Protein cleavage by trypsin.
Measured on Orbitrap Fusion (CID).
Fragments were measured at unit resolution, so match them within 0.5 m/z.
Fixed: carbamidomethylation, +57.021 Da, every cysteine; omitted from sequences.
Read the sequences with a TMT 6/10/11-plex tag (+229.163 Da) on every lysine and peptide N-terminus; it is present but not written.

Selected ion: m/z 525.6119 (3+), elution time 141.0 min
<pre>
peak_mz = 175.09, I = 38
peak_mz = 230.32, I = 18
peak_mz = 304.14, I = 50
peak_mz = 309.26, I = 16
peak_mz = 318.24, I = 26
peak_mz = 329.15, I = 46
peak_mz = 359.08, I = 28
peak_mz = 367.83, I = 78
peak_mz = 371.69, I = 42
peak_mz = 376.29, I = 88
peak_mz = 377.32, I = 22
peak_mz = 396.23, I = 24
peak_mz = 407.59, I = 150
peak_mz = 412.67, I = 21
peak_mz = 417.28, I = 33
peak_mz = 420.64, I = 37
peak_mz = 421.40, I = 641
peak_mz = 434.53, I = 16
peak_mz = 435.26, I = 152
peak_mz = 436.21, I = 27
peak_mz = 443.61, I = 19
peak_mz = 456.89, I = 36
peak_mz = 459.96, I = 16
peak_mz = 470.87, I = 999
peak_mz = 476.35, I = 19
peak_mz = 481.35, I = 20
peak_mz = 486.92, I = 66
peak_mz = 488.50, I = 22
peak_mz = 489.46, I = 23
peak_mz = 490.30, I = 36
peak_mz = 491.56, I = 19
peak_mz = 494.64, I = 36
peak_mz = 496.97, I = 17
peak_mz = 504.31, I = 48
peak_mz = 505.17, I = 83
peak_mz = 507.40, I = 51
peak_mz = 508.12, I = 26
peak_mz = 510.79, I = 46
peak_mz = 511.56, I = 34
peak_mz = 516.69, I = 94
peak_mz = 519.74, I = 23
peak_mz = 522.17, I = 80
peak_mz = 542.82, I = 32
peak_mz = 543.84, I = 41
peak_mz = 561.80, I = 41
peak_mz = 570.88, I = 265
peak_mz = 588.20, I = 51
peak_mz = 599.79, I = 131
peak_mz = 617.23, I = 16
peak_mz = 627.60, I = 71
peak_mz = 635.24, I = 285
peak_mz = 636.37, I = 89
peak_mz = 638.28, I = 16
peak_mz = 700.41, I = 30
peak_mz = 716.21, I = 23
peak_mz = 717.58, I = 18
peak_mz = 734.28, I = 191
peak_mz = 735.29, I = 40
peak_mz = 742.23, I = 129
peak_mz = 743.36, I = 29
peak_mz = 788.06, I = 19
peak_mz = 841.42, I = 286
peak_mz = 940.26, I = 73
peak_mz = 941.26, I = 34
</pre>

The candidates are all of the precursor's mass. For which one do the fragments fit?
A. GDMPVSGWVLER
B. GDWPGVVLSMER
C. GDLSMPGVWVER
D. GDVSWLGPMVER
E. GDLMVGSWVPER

The answer is GDWPGVVLSMER, option B. In terms of matched b and y ions, the counts are 5 for A, 14 for B, 4 for C, 4 for D and 2 for E.

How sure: secure, 99%
Peak annotations: {"175.09": "y1", "304.14": "y2", "367.83": "y6^2", "421.40": "b6^2", "435.26": "y3", "436.21": "y3 13C", "470.87": "b7^2", "505.17": "y4-NH3", "522.17": "y4", "570.88": "b9^2", "588.20": "b3", "635.24": "y5", "734.28": "y6", "735.29": "y6 13C", "742.23": "b5", "743.36": "b5 13C", "841.42": "b6"}